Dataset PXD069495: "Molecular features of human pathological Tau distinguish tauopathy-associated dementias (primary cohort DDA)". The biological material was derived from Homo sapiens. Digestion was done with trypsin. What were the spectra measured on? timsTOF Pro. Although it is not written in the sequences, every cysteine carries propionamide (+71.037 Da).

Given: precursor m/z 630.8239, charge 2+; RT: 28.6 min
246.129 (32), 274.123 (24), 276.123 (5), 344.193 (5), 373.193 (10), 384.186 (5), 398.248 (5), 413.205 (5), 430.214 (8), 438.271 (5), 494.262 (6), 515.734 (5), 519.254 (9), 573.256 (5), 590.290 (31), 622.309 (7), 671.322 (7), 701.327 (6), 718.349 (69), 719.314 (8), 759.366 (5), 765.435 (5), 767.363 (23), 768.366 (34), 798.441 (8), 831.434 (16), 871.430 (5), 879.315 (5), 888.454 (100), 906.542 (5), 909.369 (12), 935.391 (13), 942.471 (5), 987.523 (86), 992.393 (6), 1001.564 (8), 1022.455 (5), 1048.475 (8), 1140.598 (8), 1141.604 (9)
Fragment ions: 246.129 is a2 | 274.123 is b2 | 373.193 is b3 | 430.214 is b4 | 494.262 is y9 2+ | 519.254 is y4 | 590.290 is y5 | 622.309 is parent-NH3 2+ | 701.327 is y6-NH3 | 718.349 is y6 | 831.434 is y7 | 871.430 is y8-NH3 | 888.454 is y8 | 987.523 is y9
Leading candidate: CVVGIQANTER
Match confidence: firm
Formula: C51H89N17O18S
Monoisotopic mass: 1259.6292 Da
Mass error: +3.2 ppm
Cleavages seen: 6 of 10
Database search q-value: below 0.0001
Source protein: Fumarate hydratase, mitochondrial (FH, P07954)
Protein positions: 434-444
Protein's organism: Homo sapiens
Cleavage: one end was not made by the enzyme
Stretches of unproven order: C1-V2, N8-R11